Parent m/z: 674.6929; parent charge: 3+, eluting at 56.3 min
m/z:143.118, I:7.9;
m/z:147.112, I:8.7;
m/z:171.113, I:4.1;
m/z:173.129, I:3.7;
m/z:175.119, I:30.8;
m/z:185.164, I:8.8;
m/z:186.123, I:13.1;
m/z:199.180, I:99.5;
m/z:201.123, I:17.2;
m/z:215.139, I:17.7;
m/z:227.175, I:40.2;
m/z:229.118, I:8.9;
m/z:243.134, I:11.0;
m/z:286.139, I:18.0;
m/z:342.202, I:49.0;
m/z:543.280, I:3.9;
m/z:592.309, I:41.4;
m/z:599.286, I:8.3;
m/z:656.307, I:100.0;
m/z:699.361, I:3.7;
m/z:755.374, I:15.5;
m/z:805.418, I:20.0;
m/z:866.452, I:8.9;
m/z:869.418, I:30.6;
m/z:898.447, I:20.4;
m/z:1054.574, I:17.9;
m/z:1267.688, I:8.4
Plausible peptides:
1. LLDLGVDAKEVNVGGM[Oxidation]TFK (0.90)
Chemical formula: C89H148N22O29S
Error: +3.2 ppm
Intensity explained: 85%
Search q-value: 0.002
Order not fixed by the main ion series: L4-E10, G15-F18
Ions assigned:
m/z:143.118, I:7.9, assignment:LG-CO internal;
m/z:147.112, I:8.7, assignment:y1;
m/z:171.113, I:4.1, assignment:LG internal;
m/z:173.129, I:3.7, assignment:?;
m/z:175.119, I:30.8, assignment:?;
m/z:185.164, I:8.8, assignment:?;
m/z:186.123, I:13.1, assignment:?;
m/z:199.180, I:99.5, assignment:a2;
m/z:201.123, I:17.2, assignment:LD-CO internal;
m/z:215.139, I:17.7, assignment:?;
m/z:227.175, I:40.2, assignment:b2;
m/z:229.118, I:8.9, assignment:LD internal;
m/z:243.134, I:11.0, assignment:?;
m/z:286.139, I:18.0, assignment:DLG internal;
m/z:342.202, I:49.0, assignment:b3;
m/z:543.280, I:3.9, assignment:?;
m/z:592.309, I:41.4, assignment:y6-CH4SO;
m/z:599.286, I:8.3, assignment:y5;
m/z:656.307, I:100.0, assignment:y6;
m/z:699.361, I:3.7, assignment:?;
m/z:755.374, I:15.5, assignment:y7;
m/z:805.418, I:20.0, assignment:b16-H2O++;
m/z:866.452, I:8.9, assignment:y17-CH4SO++;
m/z:869.418, I:30.6, assignment:y8;
m/z:898.447, I:20.4, assignment:y17++;
m/z:1054.574, I:17.9, assignment:b10;
m/z:1267.688, I:8.4, assignment:b12

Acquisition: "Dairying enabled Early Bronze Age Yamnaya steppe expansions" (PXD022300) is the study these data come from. Experimental condition: organism: Homo sapiens; material: dental calculus (ancient). Proteins were cut into peptides with trypsin. Instrument | Q Exactive HF.